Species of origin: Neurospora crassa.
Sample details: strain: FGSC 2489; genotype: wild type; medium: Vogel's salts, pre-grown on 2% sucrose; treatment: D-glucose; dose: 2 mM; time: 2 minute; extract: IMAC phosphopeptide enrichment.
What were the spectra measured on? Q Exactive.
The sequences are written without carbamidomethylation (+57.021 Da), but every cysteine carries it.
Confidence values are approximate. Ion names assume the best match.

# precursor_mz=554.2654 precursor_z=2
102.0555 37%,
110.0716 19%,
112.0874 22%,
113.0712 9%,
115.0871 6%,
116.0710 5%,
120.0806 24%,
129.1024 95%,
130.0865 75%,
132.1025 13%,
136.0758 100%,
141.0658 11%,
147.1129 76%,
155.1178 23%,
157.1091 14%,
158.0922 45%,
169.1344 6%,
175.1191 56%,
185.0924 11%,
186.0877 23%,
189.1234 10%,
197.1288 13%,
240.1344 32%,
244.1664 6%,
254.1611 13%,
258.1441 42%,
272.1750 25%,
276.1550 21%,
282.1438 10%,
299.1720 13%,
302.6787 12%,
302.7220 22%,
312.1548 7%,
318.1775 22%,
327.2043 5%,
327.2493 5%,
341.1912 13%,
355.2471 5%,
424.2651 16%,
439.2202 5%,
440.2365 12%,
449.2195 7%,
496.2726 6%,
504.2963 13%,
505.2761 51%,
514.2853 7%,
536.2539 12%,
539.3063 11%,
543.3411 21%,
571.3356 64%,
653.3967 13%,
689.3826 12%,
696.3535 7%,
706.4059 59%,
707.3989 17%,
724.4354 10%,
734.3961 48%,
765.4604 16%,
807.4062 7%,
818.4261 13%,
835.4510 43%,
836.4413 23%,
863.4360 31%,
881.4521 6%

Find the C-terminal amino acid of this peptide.
Lysine, symbol K.

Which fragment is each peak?
  102.0555 imm. E
  112.0874 imm. R-NH3
  120.0806 imm. F
  129.1024 y1-H2O+
  130.0865 y1-NH3+
  136.0758 imm. Y
  147.1129 y1+
  258.1441 y2-H2O+
  276.1550 y2+
  327.2493 a3+
  355.2471 b3+
  424.2651 b4-H3PO4+
  439.2202 y3+
  505.2761 parent-H3PO4++
  571.3356 b5-H3PO4+
  734.3961 b6-H3PO4+
  863.4360 b7-H3PO4+

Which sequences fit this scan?
RVVS(ph)FYEK
Assignment confidence: 0.99
Alternatives: none found

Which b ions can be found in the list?
b3.

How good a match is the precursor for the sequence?
With a calculated m/z of 554.2654, the error comes to +0.1 ppm.